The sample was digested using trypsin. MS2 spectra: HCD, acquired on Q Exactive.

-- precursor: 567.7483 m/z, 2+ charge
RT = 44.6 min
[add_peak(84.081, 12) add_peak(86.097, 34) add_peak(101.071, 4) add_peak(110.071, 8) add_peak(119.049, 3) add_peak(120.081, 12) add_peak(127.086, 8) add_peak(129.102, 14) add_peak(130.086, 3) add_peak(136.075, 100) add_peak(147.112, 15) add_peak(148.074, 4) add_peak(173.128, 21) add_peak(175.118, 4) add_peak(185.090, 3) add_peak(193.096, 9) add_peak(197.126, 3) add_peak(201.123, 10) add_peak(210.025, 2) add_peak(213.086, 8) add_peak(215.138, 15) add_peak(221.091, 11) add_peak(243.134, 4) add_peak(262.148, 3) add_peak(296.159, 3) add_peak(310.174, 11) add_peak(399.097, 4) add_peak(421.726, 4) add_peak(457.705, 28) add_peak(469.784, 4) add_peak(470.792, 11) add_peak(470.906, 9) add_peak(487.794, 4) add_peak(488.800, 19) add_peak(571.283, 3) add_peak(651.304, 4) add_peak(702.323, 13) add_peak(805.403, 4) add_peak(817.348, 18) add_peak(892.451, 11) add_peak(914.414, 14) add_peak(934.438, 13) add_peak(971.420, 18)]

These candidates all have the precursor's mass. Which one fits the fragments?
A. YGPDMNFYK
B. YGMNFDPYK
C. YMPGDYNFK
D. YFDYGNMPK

Option A.

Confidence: 99%
Peak annotations:
mz,ion
147.112,y1
310.174,y2
571.283,y4
702.323,y5
817.348,y6
914.414,y7
457.705,y7^2+
971.420,y8
221.091,b2
129.102,y1-H2O
130.086,y1-NH3
193.096,a2
185.090,internal PD-CO
213.086,internal PD
84.081,immonium K-NH3
120.081,immonium F
136.075,immonium Y